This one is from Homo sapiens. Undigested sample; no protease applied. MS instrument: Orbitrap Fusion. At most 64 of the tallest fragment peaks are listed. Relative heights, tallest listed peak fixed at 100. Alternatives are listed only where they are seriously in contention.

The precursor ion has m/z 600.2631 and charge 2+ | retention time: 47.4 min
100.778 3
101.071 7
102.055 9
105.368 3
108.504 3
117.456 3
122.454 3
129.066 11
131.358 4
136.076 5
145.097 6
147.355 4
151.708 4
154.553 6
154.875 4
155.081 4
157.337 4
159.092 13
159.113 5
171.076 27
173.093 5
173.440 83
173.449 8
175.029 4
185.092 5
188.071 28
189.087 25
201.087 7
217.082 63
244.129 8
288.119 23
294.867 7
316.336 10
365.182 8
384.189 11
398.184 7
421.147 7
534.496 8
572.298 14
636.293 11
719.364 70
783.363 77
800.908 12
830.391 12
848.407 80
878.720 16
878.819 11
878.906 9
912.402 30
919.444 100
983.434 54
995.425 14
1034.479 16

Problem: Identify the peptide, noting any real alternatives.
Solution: {"TDAEFRQM[Oxidation]W": 0.99}

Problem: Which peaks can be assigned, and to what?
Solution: 101.071 -> imm Q, 102.055 -> imm E, 159.092 -> imm W, 173.093 -> AE-28 internal, 189.087 -> a2, 201.087 -> AE internal, 217.082 -> b2, 288.119 -> b3, 572.298 -> y4-64, 636.293 -> y4, 719.364 -> y5-64, 783.363 -> y5, 848.407 -> y6-64, 912.402 -> y6, 919.444 -> y7-64, 983.434 -> y7, 995.425 -> b8

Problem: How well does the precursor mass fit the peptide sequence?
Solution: Calculation gives m/z 600.2611, hence an error of +3.3 ppm.